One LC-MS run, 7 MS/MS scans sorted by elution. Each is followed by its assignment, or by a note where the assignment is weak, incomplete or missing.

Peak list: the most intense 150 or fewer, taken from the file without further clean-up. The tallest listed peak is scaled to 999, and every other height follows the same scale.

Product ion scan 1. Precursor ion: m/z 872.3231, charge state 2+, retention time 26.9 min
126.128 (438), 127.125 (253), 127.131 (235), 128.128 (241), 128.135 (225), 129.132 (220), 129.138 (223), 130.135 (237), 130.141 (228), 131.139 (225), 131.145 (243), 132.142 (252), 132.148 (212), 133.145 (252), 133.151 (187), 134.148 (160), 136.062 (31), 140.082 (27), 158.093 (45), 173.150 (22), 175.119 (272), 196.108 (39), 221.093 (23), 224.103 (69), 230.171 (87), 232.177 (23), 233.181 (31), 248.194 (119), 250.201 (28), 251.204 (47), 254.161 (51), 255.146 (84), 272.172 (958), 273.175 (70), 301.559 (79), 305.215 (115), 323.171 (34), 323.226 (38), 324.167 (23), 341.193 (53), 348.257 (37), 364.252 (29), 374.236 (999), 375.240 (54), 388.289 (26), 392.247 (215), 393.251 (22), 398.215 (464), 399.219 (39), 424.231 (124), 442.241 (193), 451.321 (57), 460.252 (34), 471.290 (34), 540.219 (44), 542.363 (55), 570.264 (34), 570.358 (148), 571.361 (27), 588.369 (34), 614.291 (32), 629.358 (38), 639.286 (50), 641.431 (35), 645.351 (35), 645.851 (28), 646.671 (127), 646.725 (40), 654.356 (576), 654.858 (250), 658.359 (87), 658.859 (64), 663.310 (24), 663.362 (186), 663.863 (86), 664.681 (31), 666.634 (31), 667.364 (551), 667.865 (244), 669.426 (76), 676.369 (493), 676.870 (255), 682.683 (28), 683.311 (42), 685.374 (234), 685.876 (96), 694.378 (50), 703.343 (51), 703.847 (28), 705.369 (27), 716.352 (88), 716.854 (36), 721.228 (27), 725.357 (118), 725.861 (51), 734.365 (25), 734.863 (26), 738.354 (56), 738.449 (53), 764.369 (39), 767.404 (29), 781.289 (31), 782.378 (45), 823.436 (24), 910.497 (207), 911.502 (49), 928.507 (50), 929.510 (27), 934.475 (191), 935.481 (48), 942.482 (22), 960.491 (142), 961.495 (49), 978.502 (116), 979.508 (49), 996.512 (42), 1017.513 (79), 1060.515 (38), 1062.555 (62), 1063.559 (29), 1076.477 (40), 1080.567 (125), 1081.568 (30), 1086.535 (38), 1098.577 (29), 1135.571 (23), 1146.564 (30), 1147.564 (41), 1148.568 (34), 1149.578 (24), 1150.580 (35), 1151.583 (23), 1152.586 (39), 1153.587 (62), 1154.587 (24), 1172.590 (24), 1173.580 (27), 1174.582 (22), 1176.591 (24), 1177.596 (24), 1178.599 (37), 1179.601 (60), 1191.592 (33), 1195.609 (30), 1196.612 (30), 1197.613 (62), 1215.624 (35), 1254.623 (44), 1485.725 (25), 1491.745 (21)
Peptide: no reliable match

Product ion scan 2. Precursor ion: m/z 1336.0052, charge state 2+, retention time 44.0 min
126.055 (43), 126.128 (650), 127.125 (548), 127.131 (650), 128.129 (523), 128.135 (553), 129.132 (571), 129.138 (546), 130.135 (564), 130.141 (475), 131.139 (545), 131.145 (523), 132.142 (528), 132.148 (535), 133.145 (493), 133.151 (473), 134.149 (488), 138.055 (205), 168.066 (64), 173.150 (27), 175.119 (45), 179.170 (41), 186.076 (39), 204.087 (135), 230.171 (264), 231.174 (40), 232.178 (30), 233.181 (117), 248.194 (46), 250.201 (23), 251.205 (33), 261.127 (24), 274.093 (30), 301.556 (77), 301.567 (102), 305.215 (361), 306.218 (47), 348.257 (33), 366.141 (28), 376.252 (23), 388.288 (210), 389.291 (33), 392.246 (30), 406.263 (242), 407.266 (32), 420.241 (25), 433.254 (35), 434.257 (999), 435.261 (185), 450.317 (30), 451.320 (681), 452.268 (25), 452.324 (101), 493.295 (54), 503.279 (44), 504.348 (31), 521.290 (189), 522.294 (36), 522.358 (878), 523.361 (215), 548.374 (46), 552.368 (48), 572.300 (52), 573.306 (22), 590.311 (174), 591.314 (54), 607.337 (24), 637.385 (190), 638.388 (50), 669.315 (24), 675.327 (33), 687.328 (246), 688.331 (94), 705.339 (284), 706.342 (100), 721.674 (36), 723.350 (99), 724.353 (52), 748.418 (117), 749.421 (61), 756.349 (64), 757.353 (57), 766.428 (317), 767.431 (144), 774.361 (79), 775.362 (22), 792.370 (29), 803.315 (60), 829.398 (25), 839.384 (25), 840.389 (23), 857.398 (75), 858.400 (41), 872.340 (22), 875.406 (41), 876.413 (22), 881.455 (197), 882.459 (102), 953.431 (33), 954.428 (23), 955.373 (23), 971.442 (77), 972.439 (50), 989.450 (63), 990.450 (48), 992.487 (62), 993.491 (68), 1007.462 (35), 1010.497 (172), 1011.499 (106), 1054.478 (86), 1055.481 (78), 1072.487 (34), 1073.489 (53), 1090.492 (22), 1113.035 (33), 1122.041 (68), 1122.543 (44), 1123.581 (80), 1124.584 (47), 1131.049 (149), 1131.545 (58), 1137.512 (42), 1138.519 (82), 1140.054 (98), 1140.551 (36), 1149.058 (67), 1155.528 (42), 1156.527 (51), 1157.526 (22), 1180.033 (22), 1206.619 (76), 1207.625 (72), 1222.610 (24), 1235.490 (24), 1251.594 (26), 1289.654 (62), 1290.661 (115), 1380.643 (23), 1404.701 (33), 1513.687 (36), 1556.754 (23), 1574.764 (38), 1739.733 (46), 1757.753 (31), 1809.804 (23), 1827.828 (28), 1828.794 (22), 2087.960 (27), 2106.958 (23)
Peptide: not identified

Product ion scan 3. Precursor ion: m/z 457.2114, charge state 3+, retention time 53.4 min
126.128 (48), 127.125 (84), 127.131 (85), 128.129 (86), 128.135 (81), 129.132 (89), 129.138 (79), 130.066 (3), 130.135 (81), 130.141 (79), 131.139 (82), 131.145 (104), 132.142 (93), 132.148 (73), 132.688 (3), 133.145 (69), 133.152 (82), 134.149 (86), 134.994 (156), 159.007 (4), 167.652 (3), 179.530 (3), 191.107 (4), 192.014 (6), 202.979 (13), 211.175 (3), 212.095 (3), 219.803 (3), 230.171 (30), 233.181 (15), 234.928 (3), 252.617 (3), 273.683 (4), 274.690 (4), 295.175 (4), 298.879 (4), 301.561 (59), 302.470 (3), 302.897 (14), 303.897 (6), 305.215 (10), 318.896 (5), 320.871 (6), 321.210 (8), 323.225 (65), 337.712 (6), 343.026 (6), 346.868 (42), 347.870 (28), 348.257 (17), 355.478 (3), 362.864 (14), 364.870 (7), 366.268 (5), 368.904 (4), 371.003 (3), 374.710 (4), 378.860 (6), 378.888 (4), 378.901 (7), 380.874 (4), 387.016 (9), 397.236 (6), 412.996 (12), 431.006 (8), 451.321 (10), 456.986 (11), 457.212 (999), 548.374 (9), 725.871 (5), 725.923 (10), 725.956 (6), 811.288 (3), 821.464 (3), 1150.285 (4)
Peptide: unidentified

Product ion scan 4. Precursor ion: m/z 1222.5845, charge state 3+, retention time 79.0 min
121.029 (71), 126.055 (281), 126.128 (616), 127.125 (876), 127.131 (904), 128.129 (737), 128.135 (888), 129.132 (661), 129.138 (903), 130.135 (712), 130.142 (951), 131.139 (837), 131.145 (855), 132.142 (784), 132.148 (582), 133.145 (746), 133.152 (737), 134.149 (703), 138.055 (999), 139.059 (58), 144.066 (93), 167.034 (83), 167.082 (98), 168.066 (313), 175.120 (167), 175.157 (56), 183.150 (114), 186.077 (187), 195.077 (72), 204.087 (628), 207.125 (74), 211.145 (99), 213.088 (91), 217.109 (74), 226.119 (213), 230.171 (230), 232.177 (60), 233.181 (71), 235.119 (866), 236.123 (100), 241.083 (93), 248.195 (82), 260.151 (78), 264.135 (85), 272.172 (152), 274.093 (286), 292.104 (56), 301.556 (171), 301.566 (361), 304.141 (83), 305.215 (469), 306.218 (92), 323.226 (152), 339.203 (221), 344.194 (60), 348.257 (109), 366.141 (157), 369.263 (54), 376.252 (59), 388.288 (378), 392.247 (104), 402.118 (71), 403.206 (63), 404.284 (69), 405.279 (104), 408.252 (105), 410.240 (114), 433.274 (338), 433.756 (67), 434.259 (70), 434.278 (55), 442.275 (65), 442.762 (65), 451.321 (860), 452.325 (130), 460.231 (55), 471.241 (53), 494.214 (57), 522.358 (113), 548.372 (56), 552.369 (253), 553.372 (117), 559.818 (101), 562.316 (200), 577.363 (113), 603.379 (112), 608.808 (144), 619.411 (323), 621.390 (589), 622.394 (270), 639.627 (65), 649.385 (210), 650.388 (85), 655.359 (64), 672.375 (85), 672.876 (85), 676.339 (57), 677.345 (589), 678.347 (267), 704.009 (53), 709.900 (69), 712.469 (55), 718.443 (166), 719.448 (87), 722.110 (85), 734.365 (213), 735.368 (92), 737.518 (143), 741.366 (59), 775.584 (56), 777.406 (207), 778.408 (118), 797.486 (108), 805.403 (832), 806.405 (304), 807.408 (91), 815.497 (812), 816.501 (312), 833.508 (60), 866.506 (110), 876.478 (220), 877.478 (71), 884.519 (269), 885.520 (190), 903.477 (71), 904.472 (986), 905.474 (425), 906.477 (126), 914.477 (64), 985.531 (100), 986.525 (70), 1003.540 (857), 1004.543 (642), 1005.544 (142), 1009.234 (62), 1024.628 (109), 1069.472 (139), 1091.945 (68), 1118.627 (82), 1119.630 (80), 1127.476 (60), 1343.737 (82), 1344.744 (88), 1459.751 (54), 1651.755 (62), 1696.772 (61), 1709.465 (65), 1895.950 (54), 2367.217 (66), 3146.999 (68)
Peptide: no confident match

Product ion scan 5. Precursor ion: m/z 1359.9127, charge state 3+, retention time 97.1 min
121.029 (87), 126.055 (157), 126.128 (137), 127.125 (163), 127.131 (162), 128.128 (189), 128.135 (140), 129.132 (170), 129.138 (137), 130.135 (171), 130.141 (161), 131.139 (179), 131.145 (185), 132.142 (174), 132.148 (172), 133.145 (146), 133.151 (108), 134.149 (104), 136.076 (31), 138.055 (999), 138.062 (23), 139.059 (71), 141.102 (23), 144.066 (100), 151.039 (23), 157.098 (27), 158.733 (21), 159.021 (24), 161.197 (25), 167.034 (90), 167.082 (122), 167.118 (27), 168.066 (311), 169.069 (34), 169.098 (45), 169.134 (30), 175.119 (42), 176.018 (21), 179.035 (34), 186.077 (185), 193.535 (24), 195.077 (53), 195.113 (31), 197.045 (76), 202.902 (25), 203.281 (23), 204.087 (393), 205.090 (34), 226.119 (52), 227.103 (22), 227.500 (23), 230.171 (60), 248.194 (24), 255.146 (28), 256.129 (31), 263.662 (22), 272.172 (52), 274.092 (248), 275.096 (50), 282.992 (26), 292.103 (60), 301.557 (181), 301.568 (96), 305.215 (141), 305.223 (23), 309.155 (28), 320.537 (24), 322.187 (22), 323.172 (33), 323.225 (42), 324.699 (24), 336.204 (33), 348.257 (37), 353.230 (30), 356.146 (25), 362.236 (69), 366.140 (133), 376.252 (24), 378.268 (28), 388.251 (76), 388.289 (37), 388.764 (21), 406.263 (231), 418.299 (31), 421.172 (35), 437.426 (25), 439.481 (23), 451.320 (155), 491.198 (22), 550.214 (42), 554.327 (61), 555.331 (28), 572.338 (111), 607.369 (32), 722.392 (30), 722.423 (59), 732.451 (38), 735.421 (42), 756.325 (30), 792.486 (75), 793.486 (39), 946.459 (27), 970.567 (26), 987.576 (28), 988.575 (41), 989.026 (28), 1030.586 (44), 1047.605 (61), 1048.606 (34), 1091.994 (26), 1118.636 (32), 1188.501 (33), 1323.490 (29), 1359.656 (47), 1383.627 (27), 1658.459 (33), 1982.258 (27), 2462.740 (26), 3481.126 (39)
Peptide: unidentified

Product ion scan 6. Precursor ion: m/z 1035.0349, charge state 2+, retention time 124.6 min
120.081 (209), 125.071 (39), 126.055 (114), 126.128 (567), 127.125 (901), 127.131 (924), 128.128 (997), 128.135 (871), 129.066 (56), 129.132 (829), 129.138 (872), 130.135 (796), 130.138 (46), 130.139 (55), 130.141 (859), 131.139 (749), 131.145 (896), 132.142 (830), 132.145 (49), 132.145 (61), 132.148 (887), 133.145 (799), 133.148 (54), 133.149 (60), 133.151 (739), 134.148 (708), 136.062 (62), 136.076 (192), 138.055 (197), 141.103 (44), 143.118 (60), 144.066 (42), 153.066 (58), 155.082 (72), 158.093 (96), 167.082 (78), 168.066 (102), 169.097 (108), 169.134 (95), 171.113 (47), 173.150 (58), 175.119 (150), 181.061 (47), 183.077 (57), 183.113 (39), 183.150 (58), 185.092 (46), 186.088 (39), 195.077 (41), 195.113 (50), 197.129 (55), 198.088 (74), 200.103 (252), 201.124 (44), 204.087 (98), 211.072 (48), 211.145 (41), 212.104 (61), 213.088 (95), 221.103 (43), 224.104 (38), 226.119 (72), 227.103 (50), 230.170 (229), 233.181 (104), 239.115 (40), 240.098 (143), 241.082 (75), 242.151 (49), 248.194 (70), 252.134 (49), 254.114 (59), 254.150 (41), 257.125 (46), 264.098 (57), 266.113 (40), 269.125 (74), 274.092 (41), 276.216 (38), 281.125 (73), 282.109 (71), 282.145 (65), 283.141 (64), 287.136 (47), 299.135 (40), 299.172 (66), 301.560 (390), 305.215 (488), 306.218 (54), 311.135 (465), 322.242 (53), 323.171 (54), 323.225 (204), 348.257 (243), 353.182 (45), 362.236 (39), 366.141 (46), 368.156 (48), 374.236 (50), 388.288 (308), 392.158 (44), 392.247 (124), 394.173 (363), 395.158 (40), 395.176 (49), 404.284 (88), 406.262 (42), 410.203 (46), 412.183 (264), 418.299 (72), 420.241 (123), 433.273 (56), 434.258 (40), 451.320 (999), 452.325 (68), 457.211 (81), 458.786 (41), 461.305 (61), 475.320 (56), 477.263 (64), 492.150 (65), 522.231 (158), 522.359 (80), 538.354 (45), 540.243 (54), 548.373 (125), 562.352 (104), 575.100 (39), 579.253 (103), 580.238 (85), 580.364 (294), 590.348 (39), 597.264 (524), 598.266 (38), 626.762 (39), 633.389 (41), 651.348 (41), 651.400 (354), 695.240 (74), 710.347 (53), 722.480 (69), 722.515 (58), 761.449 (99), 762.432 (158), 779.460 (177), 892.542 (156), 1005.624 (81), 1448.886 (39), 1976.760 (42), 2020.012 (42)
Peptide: [Acetyl]-AS[Phospho]QTQGIQQLLQAEK[TMTpro]
Est. probability: 0.90
Close rivals: [Acetyl]-ASQT[Phospho]QGIQQLLQAEK[TMTpro] - 0.10
The site of the modification is ambiguous.
Matched intensity: 69%
Species: Mus musculus
Peaks accounted for under the best match: 451.320 y1 | 128.128 reporter ion | 127.131 reporter ion | 127.125 reporter ion | 131.145 reporter ion | 132.148 reporter ion | 129.138 reporter ion | 128.135 reporter ion | 130.141 reporter ion | 132.142 reporter ion | 129.132 reporter ion | 133.145 reporter ion | 130.135 reporter ion | 131.139 reporter ion | 133.151 reporter ion | 134.148 reporter ion | 126.128 reporter ion | 597.264 b6-H3PO4 | 305.215 intact tag | 311.135 b3-H3PO4 | 651.400 y3 | 580.364 y2 | 412.183 b4-H3PO4 | 779.460 y4 | 762.432 y4-NH3 | 892.542 y5 | 562.352 y2-H2O | 761.449 y4-H2O | 1005.624 y6 | 695.240 b6 | 269.125 internal TQG-H2O | 452.325 y1 isotope | 299.172 internal QGI | 492.150 b4-H2O | 132.145 reporter ion | 133.149 reporter ion | 183.077 b2-H3PO4 | 130.139 reporter ion | 133.148 reporter ion | 306.218 intact tag isotope | 540.243 b5-H3PO4 | 710.347 b7-H3PO4 | 132.145 reporter ion | 287.136 internal TQG | 130.138 reporter ion | 633.389 y3-H2O | 598.266 b6-H3PO4 isotope

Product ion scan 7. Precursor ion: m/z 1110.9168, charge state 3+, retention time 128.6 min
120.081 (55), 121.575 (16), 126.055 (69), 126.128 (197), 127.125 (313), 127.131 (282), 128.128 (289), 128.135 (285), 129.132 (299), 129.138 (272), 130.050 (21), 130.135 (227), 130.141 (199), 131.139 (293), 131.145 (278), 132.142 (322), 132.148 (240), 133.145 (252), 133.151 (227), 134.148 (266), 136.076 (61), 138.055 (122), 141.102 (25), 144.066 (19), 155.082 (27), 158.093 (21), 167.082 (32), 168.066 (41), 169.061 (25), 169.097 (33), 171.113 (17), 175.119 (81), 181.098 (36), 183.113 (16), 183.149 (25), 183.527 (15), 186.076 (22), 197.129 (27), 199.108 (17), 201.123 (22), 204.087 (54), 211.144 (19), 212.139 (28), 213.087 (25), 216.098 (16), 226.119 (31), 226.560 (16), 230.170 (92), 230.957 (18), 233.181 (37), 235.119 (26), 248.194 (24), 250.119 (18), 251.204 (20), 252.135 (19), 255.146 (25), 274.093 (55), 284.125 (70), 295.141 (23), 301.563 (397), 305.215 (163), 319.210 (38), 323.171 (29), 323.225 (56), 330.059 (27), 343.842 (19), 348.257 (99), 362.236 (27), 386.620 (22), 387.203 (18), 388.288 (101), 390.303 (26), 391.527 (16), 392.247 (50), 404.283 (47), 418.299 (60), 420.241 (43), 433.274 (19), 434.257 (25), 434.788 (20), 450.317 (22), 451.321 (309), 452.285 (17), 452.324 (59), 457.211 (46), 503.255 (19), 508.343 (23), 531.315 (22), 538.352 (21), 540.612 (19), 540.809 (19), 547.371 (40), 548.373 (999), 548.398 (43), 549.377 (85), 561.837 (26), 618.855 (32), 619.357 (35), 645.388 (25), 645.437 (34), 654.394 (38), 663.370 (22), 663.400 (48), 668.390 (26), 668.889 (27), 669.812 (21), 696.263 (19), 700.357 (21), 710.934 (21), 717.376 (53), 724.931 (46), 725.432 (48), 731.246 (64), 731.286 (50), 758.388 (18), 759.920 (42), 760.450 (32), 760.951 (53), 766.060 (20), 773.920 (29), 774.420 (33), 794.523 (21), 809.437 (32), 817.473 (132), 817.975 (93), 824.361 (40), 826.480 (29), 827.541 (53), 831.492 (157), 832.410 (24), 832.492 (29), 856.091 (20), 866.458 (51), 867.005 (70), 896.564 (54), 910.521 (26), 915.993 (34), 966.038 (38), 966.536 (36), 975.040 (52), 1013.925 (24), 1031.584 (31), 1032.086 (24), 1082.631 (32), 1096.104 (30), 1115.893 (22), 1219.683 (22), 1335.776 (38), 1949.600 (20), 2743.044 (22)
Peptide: none found

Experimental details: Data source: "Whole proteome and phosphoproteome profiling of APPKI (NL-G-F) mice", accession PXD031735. Organism(s): Mus musculus. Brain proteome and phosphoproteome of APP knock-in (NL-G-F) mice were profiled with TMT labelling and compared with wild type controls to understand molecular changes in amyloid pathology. Sample details: material: brain. Proteins were digested with trypsin. The instrument was Q Exactive HF, and the fragmentation method was HCD.